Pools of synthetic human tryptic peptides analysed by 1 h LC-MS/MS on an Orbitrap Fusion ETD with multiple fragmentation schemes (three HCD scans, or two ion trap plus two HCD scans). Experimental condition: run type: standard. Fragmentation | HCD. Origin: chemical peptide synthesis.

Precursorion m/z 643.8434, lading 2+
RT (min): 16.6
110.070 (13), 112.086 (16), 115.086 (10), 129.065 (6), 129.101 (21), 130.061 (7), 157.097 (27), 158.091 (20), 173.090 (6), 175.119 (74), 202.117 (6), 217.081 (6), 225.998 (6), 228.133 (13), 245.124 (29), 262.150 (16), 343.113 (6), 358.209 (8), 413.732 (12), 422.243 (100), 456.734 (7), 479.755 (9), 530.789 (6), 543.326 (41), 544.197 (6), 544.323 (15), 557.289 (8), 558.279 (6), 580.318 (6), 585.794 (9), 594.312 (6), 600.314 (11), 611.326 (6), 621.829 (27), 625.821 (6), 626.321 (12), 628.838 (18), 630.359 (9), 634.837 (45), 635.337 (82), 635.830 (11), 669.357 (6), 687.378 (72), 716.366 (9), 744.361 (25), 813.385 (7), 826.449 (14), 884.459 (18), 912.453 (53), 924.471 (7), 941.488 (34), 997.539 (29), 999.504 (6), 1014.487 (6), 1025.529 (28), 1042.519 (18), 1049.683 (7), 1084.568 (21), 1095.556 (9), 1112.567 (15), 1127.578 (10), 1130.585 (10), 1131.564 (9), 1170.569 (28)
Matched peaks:
- 422.24: y(8)++
- 635.34: p-NH3++
- 175.12: y(1)
- 687.38: y(7)
- 912.45: b(10)
- 634.84: p-H2O++
- 543.33: y(5)
- 941.49: y(9)-NH3
- 245.12: y(2)-NH3
- 997.54: a(11)
- 1025.53: b(11)
- 1170.57: y(12)-NH3
- 157.10: b(2)
- 744.36: b(8)
- 1084.57: a(12)
- 129.10: a(2)
- 158.09: y(1)-NH3
- 1042.52: y(10)-NH3
- 884.46: a(10)
- 262.15: y(2)
- 112.09: R-NH3 immonium
- 1112.57: b(12)
- 826.45: y(8)-NH3
- 228.13: b(3)
- 413.73: y(8)-NH3++
- 600.31: b(6)
- 1130.59: y(11)
- 630.36: y(6)
- 479.76: y(9)++
- 1095.56: b(12)-NH3
- 585.79: y(12)-NH3++
- 716.37: a(8)
- 358.21: y(3)-NH3
- 557.29: y(11)-NH3++
- 456.73: b(10)++
- 217.08: internal-TD
- 594.31: y(12)++
- 173.09: internal-AT
- 669.36: y(7)-H2O
- 129.07: internal-GA
Top candidate: VGATDRGSPALSR - near certain, 99%
Mods: none
Calculated mass: 1285.6739 Da
Matched intensity: 82%
Cleavages seen: 11 of 12
Order not fixed by the main ion series: P9-A10